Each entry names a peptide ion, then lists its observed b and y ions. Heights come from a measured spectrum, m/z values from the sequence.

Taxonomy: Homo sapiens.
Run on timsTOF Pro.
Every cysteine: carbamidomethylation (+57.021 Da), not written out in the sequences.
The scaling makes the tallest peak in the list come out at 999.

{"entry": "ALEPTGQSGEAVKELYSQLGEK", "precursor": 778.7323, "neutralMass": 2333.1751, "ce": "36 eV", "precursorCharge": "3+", "peakList": [[512.271, 212, "b5"], [574.320, 360, "y5"], [597.822, 478, "y10(2+)"], [647.356, 286, "y11(2+)"], [661.352, 235, "y6"], [682.875, 168, "y12(2+)"], [784.384, 360, "b8"], [819.423, 161, "y15(2+)"], [824.415, 353, "y7"], [911.963, 392, "y17(2+)"], [937.499, 270, "y8"], [962.487, 310, "y18(2+)"], [1011.013, 999, "y19(2+)"], [1066.542, 74, "y9"], [1075.534, 231, "y20(2+)"]]}

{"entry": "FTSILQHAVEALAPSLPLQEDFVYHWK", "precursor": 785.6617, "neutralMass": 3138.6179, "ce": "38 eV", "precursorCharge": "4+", "peakList": [[333.192, 366, "y2"], [440.229, 147, "y6(2+)"], [449.743, 289, "b8(2+)"], [470.251, 410, "y3"], [563.798, 999, "b10(2+)"], [599.317, 437, "b11(2+)"], [690.382, 437, "b6"], [731.362, 590, "y11(2+)"], [732.383, 633, "y5"], [787.904, 540, "y12(2+)"], [827.441, 295, "b7"], [839.962, 475, "b16(2+)"], [879.451, 464, "y6"], [879.946, 775, "y14(2+)"], [972.007, 295, "y16(2+)"], [994.478, 322, "y7"], [1123.521, 60, "y8"], [1126.589, 65, "b10"], [1197.626, 186, "b11"], [1310.710, 191, "b12"], [1335.694, 186, "b24(2+)"], [1461.716, 115, "y11"]]}

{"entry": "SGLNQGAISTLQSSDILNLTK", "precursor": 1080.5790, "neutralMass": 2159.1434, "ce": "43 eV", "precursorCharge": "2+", "peakList": [[258.145, 872, "b3"], [475.287, 607, "y4"], [500.246, 901, "b5"], [557.268, 979, "b6"], [588.372, 539, "y5"], [628.305, 764, "b7"], [701.456, 568, "y6"], [741.389, 999, "b8"], [828.421, 960, "b9"], [990.547, 304, "y9"], [1118.605, 470, "y10"], [1231.689, 509, "y11"], [1419.769, 656, "y13"]]}

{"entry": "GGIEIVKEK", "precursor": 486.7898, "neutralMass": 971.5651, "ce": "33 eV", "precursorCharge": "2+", "peakList": [[276.155, 564, "y2"], [404.250, 838, "y3"], [503.319, 644, "y4"], [616.403, 765, "y5"], [745.445, 999, "y6"], [858.529, 387, "y7"]]}

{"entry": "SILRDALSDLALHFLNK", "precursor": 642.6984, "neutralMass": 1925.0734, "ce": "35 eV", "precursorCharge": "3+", "peakList": [[314.207, 874, "b3"], [329.687, 916, "y5(2+)"], [374.240, 736, "y3"], [478.290, 520, "y8(2+)"], [486.261, 708, "b9(2+)"], [521.308, 708, "y4"], [656.373, 354, "b6"], [658.367, 548, "y5"], [769.457, 395, "b7"], [771.451, 486, "y6"], [776.928, 541, "b14(2+)"], [842.488, 999, "y7"], [856.489, 250, "b8"], [863.486, 409, "y15(2+)"], [955.572, 354, "y8"], [971.516, 389, "b9"], [1155.637, 132, "b11"], [1268.721, 284, "b12"], [1612.881, 62, "y14"]]}

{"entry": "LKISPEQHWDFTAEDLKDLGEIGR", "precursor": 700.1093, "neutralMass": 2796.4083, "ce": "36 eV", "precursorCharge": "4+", "peakList": [[442.302, 321, "b4"], [444.251, 401, "y8(2+)"], [531.289, 660, "y5"], [622.828, 642, "y11(2+)"], [644.373, 883, "y6"], [658.346, 820, "y12(2+)"], [708.870, 999, "y13(2+)"], [759.400, 580, "y7"], [782.404, 80, "y14(2+)"], [887.495, 883, "y8"], [899.426, 660, "b15(2+)"], [932.957, 357, "y16(2+)"], [933.515, 330, "b8"], [955.968, 562, "b16(2+)"], [1000.579, 642, "y9"], [1001.487, 803, "y17(2+)"], [1065.516, 589, "y18(2+)"]]}

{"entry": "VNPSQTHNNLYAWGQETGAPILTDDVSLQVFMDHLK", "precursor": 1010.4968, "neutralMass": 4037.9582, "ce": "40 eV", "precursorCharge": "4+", "peakList": [[397.256, 410, "y3"], [496.731, 410, "b9(2+)"], [512.283, 200, "y4"], [526.262, 594, "b5"], [553.273, 138, "b10(2+)"], [565.805, 425, "y9(2+)"], [627.310, 369, "b6"], [634.805, 343, "b11(2+)"], [643.323, 359, "y5"], [670.323, 707, "b12(2+)"], [763.363, 779, "b13(2+)"], [764.369, 251, "b7"], [790.392, 476, "y6"], [791.873, 451, "b14(2+)"], [824.406, 410, "y14(2+)"], [855.903, 389, "b15(2+)"], [878.411, 215, "b8"], [880.948, 230, "y15(2+)"], [889.460, 512, "y7"], [920.424, 323, "b16(2+)"], [970.948, 405, "b17(2+)"], [986.016, 999, "y17(2+)"], [992.454, 261, "b9"], [999.459, 51, "b18(2+)"], [1017.519, 190, "y8"], [1021.535, 113, "y18(2+)"], [1034.977, 323, "b19(2+)"], [1050.046, 353, "y19(2+)"], [1083.504, 394, "b20(2+)"], [1100.570, 553, "y20(2+)"], [1105.538, 338, "b10"], [1130.603, 292, "y9"], [1165.091, 292, "y21(2+)"], [1196.588, 266, "b22(2+)"], [1217.635, 323, "y10"], [1229.120, 533, "y22(2+)"], [1257.631, 487, "y23(2+)"], [1268.602, 220, "b11"], [1339.639, 92, "b12"], [1350.671, 282, "y24(2+)"], [1386.189, 389, "y25(2+)"], [1431.730, 451, "y12"], [1525.718, 215, "b13"], [1546.757, 256, "y13"]]}

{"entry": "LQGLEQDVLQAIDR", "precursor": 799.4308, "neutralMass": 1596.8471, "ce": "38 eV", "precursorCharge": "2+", "peakList": [[242.150, 651, "b2"], [299.171, 525, "b3"], [403.230, 770, "y3"], [412.255, 947, "b4"], [474.267, 651, "y4"], [541.298, 170, "b5"], [602.326, 584, "y5"], [669.357, 296, "b6"], [715.410, 999, "y6"], [784.384, 466, "b7"], [814.478, 488, "y7"], [883.452, 326, "b8"], [929.505, 503, "y8"], [996.536, 355, "b9"], [1057.564, 274, "y9"], [1124.595, 570, "b10"], [1186.606, 496, "y10"], [1299.690, 363, "y11"], [1308.716, 481, "b12"], [1356.712, 303, "y12"]]}

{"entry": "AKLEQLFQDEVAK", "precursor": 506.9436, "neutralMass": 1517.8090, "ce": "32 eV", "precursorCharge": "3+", "peakList": [[442.266, 865, "b4"], [561.288, 752, "y5"], [570.325, 773, "b5"], [683.409, 690, "b6"], [689.346, 937, "y6"], [836.415, 999, "y7"]]}

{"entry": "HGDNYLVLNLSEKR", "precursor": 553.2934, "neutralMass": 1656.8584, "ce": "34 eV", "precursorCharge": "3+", "peakList": [[303.214, 243, "y2"], [310.115, 556, "b3"], [424.158, 782, "b4"], [519.289, 695, "y4"], [587.221, 530, "b5"], [632.373, 400, "y5"], [700.305, 730, "b6"], [746.416, 773, "y6"], [799.373, 999, "b7"], [859.500, 704, "y7"], [958.568, 625, "y8"], [1071.652, 78, "y9"]]}

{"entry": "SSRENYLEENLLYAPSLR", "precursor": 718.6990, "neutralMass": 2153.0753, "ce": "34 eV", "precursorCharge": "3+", "peakList": [[472.288, 554, "y4"], [490.228, 559, "b8(2+)"], [543.325, 404, "y5"], [554.749, 414, "b9(2+)"], [588.325, 47, "y10(2+)"], [611.770, 668, "b10(2+)"], [668.312, 264, "b11(2+)"], [706.388, 999, "y6"], [709.388, 761, "y12(2+)"], [737.321, 378, "b6"], [806.386, 456, "b13(2+)"], [819.472, 714, "y7"], [850.405, 342, "b7"], [932.556, 233, "y8"], [979.448, 388, "b8"], [1046.599, 228, "y9"], [1108.491, 616, "b9"], [1222.533, 93, "b10"], [1335.618, 269, "b11"]]}

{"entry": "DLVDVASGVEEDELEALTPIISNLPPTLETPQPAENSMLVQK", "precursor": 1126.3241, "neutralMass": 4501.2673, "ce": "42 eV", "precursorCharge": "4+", "peakList": [[542.282, 390, "b5"], [671.345, 999, "y12(2+)"], [757.373, 448, "b8"], [1116.572, 270, "y10"], [1341.683, 339, "y12"], [1359.723, 712, "y25(2+)"], [1442.731, 109, "y13"]]}

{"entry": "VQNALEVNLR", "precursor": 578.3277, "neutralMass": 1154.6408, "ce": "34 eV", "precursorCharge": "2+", "peakList": [[342.177, 629, "b3"], [402.246, 644, "y3"], [501.314, 525, "y4"], [630.357, 999, "y5"], [655.341, 400, "b6"], [743.441, 784, "y6"], [814.478, 503, "y7"], [928.521, 814, "y8"]]}